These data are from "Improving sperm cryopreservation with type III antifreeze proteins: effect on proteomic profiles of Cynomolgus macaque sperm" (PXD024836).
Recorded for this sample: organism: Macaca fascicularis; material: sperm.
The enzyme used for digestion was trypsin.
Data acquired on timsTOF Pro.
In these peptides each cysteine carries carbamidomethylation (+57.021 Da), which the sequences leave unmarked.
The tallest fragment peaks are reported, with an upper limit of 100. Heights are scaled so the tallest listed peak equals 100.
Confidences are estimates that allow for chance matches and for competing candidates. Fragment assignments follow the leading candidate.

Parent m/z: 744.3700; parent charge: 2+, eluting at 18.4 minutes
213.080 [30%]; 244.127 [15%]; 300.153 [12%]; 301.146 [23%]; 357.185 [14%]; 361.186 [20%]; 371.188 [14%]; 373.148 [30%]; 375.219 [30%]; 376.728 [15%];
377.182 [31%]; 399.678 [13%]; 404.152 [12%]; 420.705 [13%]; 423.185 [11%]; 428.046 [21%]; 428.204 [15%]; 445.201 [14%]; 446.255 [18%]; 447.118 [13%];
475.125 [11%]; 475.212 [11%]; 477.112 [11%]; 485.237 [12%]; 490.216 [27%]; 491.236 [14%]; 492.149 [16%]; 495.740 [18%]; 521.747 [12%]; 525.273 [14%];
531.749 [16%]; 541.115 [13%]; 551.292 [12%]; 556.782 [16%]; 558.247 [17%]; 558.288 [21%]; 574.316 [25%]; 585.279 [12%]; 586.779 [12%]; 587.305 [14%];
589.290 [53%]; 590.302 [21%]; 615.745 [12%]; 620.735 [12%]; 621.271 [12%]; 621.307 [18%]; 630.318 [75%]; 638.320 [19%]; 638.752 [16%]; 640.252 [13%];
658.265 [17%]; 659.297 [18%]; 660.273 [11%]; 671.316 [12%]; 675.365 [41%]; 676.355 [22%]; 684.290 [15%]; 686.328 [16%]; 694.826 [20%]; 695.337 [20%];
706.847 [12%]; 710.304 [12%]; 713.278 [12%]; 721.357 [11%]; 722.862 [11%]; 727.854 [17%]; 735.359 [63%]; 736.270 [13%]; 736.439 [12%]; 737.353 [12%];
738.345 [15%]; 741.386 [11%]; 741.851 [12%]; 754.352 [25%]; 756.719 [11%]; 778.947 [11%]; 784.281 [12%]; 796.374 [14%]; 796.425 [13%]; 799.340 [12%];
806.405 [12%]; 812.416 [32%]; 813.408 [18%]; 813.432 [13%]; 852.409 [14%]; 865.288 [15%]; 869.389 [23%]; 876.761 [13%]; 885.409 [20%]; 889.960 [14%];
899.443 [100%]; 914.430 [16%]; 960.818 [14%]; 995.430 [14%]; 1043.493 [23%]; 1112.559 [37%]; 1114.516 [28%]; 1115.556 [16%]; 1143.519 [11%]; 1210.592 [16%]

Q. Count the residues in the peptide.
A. 13 residues.

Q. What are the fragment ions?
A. y(8) (899.443) | y(11)++ (630.318) | parent-H2O++ (735.359) | b(5) (589.290) | y(6) (675.365) | y(10) (1112.559) | y(7) (812.416) | y(3) (375.219) | b(4) (490.216) | y(5) (574.316) | internal-NVS (301.146) | y(12)++ (694.826) | b(6)-NH3 (659.297) | y(4) (446.255) | y(11)-H2O++ (621.307) | y(10)++ (556.782) | y(12)-NH3++ (686.328) | b(8) (914.430) | y(2)-H2O (244.127) | b(9)++ (521.747) | b(12)++ (671.316) | internal-ALD (300.153)

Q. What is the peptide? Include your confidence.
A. VEFNVSHTQALDK (99%)

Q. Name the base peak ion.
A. The ion y(8) accounts for m/z 899.443: the last 8 residues (SHTQALDK), charge 1+.

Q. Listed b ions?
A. b4, b5, b8, b9 and b12.